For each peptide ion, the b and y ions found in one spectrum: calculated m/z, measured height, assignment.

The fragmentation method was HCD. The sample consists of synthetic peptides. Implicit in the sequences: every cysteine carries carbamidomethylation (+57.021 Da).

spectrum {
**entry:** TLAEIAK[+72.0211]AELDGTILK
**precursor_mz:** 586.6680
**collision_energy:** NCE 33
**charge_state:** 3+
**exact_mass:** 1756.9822
#m/z|Intensity|ion
147.113|16|y1
187.144|100|y3^2+
215.139|47|b2
260.197|24|y2
286.176|23|b3
373.281|11|y3
415.219|20|b4
528.303|18|b5
531.350|36|y5
599.340|19|b6
646.377|54|y6
759.461|48|y7
870.493|12|b8
888.504|36|y8
959.541|49|y9
1159.657|9|y10
1230.694|13|y11
}

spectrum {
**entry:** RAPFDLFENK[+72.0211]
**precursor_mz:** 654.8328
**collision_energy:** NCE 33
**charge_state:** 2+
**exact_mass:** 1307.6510
#m/z|Intensity|ion
228.146|8|b2
294.150|2|b5^2+
350.692|3|b6^2+
424.227|2|b7^2+
462.219|12|y3
472.267|7|b4
587.294|100|b5
609.288|13|y4
700.378|62|b6
722.372|12|y5
837.399|3|y6
847.446|88|b7
976.489|7|b8
984.467|2|y7
1081.520|4|y8
1090.532|5|b9
1152.557|3|y9
}

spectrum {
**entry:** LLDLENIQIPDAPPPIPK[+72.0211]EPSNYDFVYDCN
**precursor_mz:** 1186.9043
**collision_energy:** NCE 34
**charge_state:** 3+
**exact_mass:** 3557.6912
#m/z|Intensity|ion
133.061|77|y1
227.175|75|b2
342.202|64|b3
698.372|76|b6
811.456|100|b7
939.515|95|b8
1052.599|84|b9
1335.715|44|b12
}

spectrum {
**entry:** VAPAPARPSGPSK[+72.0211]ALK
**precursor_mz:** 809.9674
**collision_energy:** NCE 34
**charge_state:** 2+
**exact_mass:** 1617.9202
#m/z|Intensity|ion
147.113|25|y1
171.113|15|b2
260.197|20|y2
268.166|10|b3
331.234|13|y3
640.870|22|y12^2+
724.915|100|y14^2+
760.433|14|y15^2+
760.446|14|b8
956.541|18|y9
1280.732|25|y12
1359.738|13|b14
1448.822|19|y14
}

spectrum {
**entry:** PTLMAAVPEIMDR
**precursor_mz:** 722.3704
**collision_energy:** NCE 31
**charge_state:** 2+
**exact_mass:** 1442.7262
#m/z|Intensity|ion
175.119|61|y1
199.108|39|b2
312.192|33|b3
380.687|2|y6^2+
514.269|25|b5
534.270|11|y4
585.307|18|b6
760.366|100|y6
859.434|22|y7
930.471|49|y8
1001.508|61|y9
1132.549|37|y10
1245.633|24|y11
1346.681|12|y12
}

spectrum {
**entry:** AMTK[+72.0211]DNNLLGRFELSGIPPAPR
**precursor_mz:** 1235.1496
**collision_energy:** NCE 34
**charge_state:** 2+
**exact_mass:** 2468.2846
#m/z|Intensity|ion
175.119|4|y1
272.172|7|y2
343.209|1|y3
440.262|4|y4
537.314|100|y5
650.398|2|y6
707.420|13|y7
}

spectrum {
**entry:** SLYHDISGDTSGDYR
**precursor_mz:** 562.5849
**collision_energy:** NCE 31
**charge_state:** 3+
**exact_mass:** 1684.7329
#m/z|Intensity|ion
175.119|21|y1
201.123|30|b2
227.108|1|y3^2+
255.619|1|y4^2+
299.135|7|y5^2+
308.640|2|b5^2+
338.182|100|y2
349.659|3|y6^2+
364.187|2|b3
365.182|3|b6^2+
407.172|1|y7^2+
408.698|4|b7^2+
437.209|1|b8^2+
453.209|10|y3
494.722|1|b9^2+
501.246|12|b4
510.231|48|y4
535.741|1|y10^2+
597.263|56|y5
616.273|26|b5
617.273|11|b12^2+
698.310|17|y6
729.357|20|b6
743.316|1|y13^2+
813.337|5|y7
816.389|11|b7
870.359|7|y8
873.410|3|b8
957.391|7|y9
988.437|17|b9
1070.475|1|y10
1089.485|2|b10
1185.502|2|y11
}

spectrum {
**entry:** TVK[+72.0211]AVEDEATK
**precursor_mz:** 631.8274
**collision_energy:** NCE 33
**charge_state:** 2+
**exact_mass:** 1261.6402
#m/z|Intensity|ion
147.113|29|y1
201.123|24|b2
248.160|11|y2
319.198|12|y3
401.239|25|b3
448.240|18|y4
472.277|7|b4
531.769|27|y9^2+
563.267|19|y5
692.310|35|y6
791.378|67|y7
862.415|100|y8
1062.531|92|y9
}

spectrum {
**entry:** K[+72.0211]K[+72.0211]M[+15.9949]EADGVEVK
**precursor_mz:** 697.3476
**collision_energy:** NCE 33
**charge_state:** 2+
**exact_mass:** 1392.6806
#m/z|Intensity|ion
147.113|52|y1
246.181|58|y2
375.224|25|y3
401.239|84|b2
460.705|6|b7^2+
474.292|8|y4
497.232|7|y9^2+
531.314|62|y5
548.275|27|b3
597.290|13|y10^2+
646.341|23|y6
677.317|13|b4
717.378|30|y7
748.355|7|b5
846.420|54|y8
863.382|17|b6
920.403|21|b7
993.456|100|y9
1019.471|8|b8
1148.514|11|b9
1193.572|24|y10
}